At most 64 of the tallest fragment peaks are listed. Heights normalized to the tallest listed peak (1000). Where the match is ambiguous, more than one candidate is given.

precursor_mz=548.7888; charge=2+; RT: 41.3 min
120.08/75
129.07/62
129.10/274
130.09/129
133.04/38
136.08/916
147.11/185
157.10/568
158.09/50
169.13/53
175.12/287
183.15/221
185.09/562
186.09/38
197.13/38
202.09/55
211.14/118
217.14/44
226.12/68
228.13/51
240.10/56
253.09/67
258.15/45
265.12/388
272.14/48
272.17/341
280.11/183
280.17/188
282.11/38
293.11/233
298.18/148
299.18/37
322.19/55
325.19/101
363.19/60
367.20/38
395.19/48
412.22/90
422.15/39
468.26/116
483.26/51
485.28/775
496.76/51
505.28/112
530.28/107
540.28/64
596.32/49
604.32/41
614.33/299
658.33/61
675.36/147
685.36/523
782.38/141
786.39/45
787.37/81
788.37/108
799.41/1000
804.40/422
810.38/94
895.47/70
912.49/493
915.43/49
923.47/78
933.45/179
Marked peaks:
y1 +R: 175.12
y4 +PVN: 485.28
y5 +E: 614.33
y6 +A: 685.36
y7 +N: 799.41
y8 +L: 912.49
y9++ +P: 505.28
b2 +SP: 185.09
b3 +L: 298.18
b4 +N: 412.22
b5 +A: 483.26
y1-NH3: 158.09
y2-NH3: 272.14
y4-NH3: 468.26
y5-H2O: 596.32
y7-NH3: 782.38
y8-NH3: 895.47
y9-NH3++: 496.76
b3-H2O: 280.17
b4-NH3: 395.19
a2: 157.10
precursor-NH3++: 540.28
PV-CO internal: 169.13
PL-CO internal: 183.15
PV internal: 197.13
PL internal: 211.14
LN internal: 228.13
PLN internal: 325.19
Proposed sequence: SPLNAEPVNR
Confidence: probable
PTMs: none
Molecular formula: C46H77N15O16
Theoretical neutral mass: 1095.5673 Da
Precursor mass error: -3.8 ppm
Matched intensity: 56%
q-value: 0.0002
Neutral mass: 1095.563 Da

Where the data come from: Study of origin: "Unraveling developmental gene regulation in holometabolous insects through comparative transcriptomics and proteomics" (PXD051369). Material from Bombyx mori was analysed. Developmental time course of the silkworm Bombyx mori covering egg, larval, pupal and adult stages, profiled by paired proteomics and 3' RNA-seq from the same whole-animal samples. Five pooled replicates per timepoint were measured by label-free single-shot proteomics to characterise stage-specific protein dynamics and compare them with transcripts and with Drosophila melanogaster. Recorded for this sample: material: whole animal; time: pupa, day 3 post-pupation; stage: pupa. Peptides were produced with trypsin as the protease. Fragmentation: HCD; instrument: Orbitrap Exploris 480.